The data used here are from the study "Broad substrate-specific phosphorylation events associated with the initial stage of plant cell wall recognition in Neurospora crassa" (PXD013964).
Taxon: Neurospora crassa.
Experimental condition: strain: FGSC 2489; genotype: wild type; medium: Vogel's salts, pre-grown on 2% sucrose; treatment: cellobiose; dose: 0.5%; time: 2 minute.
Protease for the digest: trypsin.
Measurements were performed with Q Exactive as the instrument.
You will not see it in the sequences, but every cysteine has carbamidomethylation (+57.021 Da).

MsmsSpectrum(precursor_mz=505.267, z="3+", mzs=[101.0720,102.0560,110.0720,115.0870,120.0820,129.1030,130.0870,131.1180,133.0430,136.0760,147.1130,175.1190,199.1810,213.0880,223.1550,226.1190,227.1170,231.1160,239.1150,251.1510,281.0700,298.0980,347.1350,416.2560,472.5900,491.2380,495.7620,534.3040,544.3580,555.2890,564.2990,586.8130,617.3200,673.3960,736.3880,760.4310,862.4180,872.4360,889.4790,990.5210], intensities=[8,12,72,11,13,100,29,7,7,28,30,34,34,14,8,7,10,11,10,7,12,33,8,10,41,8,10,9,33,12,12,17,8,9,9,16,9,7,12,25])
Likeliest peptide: LLCHTESEGALRK
P(correct): 99%
Monoisotopic mass: 1512.7719 Da | Matched intensity: 62% | Bond coverage: 7 of 12 | Protein match: Large ribosomal subunit protein uL1m (mrpl1, Q1K699) | Residues: 171-183 | Order not fixed by the main ion series: L1-C3, G9-R12
Explained peaks: y1 at 147.1130, y5 at 544.3580, y6 at 673.3960, y7 at 760.4310, y8 at 889.4790, y9 at 990.5210, y9++ at 495.7620, y10++ at 564.2990, y1-H2O at 129.1030, y1-NH3 at 130.0870, y8-NH3 at 872.4360, y10-H2O++ at 555.2890, a2 at 199.1810, internal-HT at 239.1150, internal-CH at 298.0980, immonium E at 102.0560, immonium H at 110.0720, immonium C(cam) at 133.0430